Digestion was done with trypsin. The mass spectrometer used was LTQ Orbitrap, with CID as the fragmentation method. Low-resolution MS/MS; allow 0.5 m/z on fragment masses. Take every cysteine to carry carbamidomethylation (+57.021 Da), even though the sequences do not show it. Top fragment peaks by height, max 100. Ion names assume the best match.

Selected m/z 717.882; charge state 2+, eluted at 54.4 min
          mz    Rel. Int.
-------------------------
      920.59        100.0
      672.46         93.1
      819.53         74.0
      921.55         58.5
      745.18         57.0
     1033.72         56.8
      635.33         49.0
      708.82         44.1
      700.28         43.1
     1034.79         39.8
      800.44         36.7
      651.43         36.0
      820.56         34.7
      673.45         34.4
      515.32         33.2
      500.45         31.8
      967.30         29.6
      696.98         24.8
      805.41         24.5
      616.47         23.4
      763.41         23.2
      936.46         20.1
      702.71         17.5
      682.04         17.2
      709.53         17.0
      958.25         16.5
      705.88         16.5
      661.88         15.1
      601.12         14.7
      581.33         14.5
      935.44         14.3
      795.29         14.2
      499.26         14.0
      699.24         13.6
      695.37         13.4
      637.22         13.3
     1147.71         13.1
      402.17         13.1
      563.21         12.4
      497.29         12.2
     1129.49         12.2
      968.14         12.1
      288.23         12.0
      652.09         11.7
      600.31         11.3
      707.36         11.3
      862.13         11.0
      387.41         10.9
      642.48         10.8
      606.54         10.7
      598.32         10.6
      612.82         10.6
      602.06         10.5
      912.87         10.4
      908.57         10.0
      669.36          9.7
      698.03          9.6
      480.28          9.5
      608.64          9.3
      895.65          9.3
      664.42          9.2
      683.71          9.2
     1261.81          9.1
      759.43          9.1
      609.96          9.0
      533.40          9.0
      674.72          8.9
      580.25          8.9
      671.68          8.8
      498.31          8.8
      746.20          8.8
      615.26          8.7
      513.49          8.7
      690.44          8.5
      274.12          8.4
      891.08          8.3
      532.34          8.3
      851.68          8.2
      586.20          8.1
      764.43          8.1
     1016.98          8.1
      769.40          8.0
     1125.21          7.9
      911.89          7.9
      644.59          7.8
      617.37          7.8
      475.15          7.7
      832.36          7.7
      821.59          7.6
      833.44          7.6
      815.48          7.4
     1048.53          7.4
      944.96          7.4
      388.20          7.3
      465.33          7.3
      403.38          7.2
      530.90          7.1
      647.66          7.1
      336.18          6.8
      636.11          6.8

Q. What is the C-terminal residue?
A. Arginine, written R.

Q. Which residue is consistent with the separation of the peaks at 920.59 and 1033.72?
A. The interval measures 113.13 and matches leucine or isoleucine (L/I), residue mass 113.08.

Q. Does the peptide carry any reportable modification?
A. No modification to report.

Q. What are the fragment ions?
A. [(274.12, "b3"), (288.23, "y2"), (387.41, "y3"), (402.17, "b4"), (497.29, "b5-H2O"), (500.45, "y4"), (515.32, "b5"), (598.32, "b6-H2O"), (609.96, "y11 2+"), (616.47, "b6"), (617.37, "b6 M+1"), (672.46, "y6"), (673.45, "y6 M+1"), (708.82, "prec-H2O 2+"), (763.41, "b7"), (764.43, "b7 M+1"), (819.53, "y7"), (820.56, "y7 M+1"), (920.59, "y8"), (921.55, "y8 M+1"), (935.44, "b9"), (1033.72, "y9"), (1034.79, "y9 M+1"), (1048.53, "b10"), (1147.71, "b11")]

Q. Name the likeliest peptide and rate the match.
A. SEGQLTFGDLVLR
Reliability: 99%

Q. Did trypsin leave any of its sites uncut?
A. Missed sites: 0.

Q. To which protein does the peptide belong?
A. Uncharacterized protein (ACA1_244890, L8GKR8), residues 829 to 841.